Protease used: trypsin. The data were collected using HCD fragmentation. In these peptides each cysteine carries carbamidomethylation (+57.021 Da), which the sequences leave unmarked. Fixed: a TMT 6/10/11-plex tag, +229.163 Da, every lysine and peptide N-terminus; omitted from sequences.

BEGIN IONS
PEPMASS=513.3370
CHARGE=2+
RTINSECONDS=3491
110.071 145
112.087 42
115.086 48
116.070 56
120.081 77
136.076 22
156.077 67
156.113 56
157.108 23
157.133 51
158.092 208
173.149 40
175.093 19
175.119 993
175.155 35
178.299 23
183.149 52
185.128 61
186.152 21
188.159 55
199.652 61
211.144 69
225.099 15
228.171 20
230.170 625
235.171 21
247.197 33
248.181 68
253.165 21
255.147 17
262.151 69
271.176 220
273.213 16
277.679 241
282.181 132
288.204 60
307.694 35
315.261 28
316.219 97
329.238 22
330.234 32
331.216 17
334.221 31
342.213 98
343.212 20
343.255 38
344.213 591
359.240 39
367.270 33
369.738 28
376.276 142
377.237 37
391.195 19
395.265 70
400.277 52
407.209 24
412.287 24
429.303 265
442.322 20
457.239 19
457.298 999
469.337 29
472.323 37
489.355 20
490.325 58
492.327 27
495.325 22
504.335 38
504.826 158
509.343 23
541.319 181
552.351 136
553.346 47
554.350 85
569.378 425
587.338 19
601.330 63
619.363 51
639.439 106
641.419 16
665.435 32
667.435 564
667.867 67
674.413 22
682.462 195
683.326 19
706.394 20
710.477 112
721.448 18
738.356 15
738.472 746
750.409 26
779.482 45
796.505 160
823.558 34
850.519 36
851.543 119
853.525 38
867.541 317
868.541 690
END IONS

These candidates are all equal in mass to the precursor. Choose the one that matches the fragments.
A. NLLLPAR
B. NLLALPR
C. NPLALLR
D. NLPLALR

D, peptide NLPLALR. How many b and y ions match? 7 for A, 7 for B, 8 for C and 11 for D.

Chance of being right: 0.99
Interpreted peaks:
175.119: y1
288.204: y2
359.240: y3
472.323: y4
569.378: y5
682.462: y6
344.213: b1
457.298: b2
554.350: b3
667.435: b4
738.472: b5
157.108: y1-H2O
158.092: y1-NH3
271.176: y2-NH3
342.213: y3-NH3
552.351: y5-NH3
665.435: y6-NH3
721.448: b5-NH3
316.219: a1
429.303: a2
639.439: a4
710.477: a5
504.335: precursor-H2O++
504.826: precursor-NH3++
157.133: internal-LA-CO
183.149: internal-LP-CO
185.128: internal-LA
211.144: internal-LP
282.181: internal-PLA
395.265: internal-LPLA
112.087: R-NH3 immonium
230.170: cleaved tag